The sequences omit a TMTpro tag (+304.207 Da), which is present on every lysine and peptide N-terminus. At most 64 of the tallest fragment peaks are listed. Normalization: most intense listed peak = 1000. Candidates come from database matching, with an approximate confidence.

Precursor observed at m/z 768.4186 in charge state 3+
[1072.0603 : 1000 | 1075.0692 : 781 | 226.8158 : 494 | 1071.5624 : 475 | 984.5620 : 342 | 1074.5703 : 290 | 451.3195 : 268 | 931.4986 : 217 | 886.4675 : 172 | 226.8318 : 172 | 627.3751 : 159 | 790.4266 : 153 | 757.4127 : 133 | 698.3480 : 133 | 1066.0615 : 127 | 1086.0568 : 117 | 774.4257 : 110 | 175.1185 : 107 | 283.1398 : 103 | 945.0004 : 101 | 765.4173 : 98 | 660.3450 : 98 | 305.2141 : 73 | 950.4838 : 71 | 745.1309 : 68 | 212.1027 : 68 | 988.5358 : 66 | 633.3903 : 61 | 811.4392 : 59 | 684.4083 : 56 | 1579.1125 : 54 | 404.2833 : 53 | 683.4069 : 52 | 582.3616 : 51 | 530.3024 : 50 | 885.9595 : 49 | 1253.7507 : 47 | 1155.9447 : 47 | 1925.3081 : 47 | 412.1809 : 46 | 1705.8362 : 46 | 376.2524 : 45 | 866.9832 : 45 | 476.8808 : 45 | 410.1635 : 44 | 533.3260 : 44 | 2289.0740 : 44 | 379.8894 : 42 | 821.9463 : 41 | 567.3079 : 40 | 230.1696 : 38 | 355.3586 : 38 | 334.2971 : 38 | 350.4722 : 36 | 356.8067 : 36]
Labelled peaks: 175.1185 is y1 +R | 530.3024 is y4 +NLQ | 774.4257 is y6 +PF | 984.5620 is y8 +PL | 1253.7507 is y10 +LR | 627.3751 is y10++ | 757.4127 is y12++ +ME | 821.9463 is y13++ +E | 885.9595 is y15++ +AG | 950.4838 is y16++ +E | 404.2833 is b1 +V | 533.3260 is b2 +E | 790.4266 is b5 +AGE | 660.3450 is b9++ | 765.4173 is b11++ +PL | 305.2141 is tag ion
ID: VEAGEMELRPLPFNLQR (prob. 99%)
Precursor mass error: -3.8 ppm
Intensity explained: 22%
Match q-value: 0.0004
From protein: histidine kinase (Bd3613, Q6MHD7)
Location: 206-222
Observed mass: 2302.234 Da

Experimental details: organism=Bdellovibrio bacteriovorus HD100. Conditions of this sample: strain: HD100 and K-12 MG1655; material: cell pellet; genotype: wild type; medium: Ca/HEPES buffer. Digestion was done with trypsin. The data come from Orbitrap Fusion Lumos.